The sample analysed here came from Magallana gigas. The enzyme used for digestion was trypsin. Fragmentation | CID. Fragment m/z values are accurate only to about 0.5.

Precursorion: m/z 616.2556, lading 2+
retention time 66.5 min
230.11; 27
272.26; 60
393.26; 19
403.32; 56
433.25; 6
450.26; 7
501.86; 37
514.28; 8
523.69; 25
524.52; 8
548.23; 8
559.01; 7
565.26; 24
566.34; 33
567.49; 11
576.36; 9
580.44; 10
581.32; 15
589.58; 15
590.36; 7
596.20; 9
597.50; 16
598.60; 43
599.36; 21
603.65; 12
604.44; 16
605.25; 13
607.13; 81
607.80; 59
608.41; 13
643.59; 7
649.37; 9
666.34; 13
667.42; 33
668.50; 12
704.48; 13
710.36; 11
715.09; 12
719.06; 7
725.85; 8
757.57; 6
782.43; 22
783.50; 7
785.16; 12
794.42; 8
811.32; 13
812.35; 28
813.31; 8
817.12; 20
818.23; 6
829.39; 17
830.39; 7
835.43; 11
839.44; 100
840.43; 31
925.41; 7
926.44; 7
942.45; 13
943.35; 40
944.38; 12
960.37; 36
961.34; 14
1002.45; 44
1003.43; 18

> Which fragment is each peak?
b2 = 230.11, y2 = 272.26, b3 = 393.26, y3 = 403.32, b4-NH3 = 433.25, b4 = 450.26, y8++ = 501.86, b5-NH3 = 548.23, y9++ = 559.01, b5 = 565.26, y4 = 566.34, y4 iso1 = 567.49, p-H2O++ = 607.13, y5-H2O or b6-NH3 = 649.37, b6 = 666.34, y5 = 667.42, y5 iso1 = 668.50, y6 = 782.43, y6 iso1 = 783.50, b7-H2O = 811.32, b7-NH3 = 812.35, b7-NH3 iso1 = 813.31, b7 = 829.39, b7 iso1 = 830.39, y7 = 839.44, y7 iso1 = 840.43, b8-H2O = 942.45, b8-NH3 = 943.35, b8-NH3 iso1 = 944.38, b8 = 960.37, b8 iso1 = 961.34, y8 = 1002.45, y8 iso1 = 1003.43

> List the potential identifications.
DNYGDTYMPR (confident, 99%)

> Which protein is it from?
SH3 domain-containing protein (A0A8W8NMK0), residues 474 to 483 (other genes whose proteins hold it: 2).

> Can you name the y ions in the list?
y2, y3, y4, y5, y6, y7, y8 and y9.

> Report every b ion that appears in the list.
b2, b3, b4, b5, b6, b7 and b8.

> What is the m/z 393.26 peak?
The peak at m/z 393.26 is b3: the first 3 residues (DNY), charge 1+.